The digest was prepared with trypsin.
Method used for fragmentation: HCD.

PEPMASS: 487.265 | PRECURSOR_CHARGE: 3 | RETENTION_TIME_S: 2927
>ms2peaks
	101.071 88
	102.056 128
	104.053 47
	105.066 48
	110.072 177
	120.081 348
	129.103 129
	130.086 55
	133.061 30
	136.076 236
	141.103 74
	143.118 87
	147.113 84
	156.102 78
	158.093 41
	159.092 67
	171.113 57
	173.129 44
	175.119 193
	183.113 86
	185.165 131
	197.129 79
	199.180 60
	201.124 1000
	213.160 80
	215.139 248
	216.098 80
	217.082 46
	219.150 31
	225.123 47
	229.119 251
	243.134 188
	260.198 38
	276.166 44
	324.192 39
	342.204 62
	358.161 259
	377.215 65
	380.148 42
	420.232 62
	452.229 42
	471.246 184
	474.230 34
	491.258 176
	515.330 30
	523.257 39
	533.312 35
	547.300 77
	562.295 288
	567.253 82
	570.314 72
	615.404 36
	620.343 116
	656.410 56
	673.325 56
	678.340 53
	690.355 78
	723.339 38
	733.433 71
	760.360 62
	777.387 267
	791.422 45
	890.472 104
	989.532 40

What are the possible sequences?
DIELVISQANTTR
Confidence: confident

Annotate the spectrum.
175.119 is y1; 276.166 is y2; 377.215 is y3; 491.258 is y4; 562.295 is y5; 690.355 is y6; 777.387 is y7; 890.472 is y8; 989.532 is y9; 229.119 is b2; 358.161 is b3; 471.246 is b4; 570.314 is b5; 158.093 is y1-NH3; 474.230 is y4-NH3; 673.325 is y6-NH3; 760.360 is y7-NH3; 201.124 is a2; 185.165 is int(LV-CO); 213.160 is int(LV); 215.139 is int(IE-CO); 216.098 is int(SQ); 225.123 is int(IE-H2O); 243.134 is int(IE); 324.192 is int(ELV-H2O); 342.204 is int(ELV); 101.071 is immonium Q; 102.056 is immonium E

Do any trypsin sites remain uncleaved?
There are none.